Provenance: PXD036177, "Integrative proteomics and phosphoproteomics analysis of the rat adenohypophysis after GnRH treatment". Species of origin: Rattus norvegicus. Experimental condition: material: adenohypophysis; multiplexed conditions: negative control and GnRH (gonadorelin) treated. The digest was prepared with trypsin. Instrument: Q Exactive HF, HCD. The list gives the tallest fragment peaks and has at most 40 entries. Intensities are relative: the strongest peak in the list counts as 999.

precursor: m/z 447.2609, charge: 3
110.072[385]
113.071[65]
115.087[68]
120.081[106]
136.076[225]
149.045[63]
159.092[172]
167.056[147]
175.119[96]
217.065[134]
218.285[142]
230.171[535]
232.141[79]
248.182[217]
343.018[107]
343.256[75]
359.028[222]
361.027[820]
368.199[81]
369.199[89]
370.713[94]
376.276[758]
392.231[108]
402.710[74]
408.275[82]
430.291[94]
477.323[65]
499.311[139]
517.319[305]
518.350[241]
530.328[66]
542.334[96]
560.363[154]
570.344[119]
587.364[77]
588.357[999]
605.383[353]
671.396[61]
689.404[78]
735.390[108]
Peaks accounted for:
  376.276 y1
  518.350 y3
  605.383 y4
  343.256 b1
  430.291 b2
  517.319 b3
  588.357 b4
  735.390 b5
  368.199 y5-NH3^2
  499.311 b3-H2O
  570.344 b4-H2O
  671.396 b5-CH4SO
  560.363 a4
  230.171 intact tag
Peptide candidates:
1. (tmt)-LSSAM(ox)SAAK(tmt) (99%)
Error: +1.9 ppm
Intensity explained: 51%
Bonds covered: 7 of 8
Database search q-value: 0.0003
From protein: Malate dehydrogenase, cytoplasmic (Mdh1, O88989)
Position in protein: 240-248
Taxon: Rattus norvegicus
Residues whose order the peaks leave open: none